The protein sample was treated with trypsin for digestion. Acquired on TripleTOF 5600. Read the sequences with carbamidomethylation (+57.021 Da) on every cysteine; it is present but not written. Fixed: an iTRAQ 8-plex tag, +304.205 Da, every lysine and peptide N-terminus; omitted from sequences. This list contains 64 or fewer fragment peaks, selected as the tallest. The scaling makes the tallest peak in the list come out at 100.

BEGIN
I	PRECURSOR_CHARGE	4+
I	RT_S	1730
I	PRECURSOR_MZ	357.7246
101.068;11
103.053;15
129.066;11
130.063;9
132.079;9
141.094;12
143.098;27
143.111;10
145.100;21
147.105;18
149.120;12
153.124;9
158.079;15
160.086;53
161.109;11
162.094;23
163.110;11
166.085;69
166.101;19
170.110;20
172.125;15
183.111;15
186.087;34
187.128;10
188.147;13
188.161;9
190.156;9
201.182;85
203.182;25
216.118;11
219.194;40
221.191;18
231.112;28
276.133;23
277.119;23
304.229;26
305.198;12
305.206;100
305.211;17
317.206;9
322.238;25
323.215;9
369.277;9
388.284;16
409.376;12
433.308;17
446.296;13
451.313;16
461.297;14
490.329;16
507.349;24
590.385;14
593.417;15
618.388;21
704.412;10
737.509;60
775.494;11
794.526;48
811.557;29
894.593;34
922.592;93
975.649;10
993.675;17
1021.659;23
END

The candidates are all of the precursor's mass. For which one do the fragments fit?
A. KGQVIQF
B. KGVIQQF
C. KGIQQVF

It is A, KGQVIQF.

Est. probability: 0.98
Ions assigned: {"y1": 166.085, "b1": 737.509, "b2": 794.526, "b3": 922.592, "b4": 1021.659, "y2-H2O": 276.133, "y2-NH3": 277.119, "a3": 894.593, "tag ion": 305.211}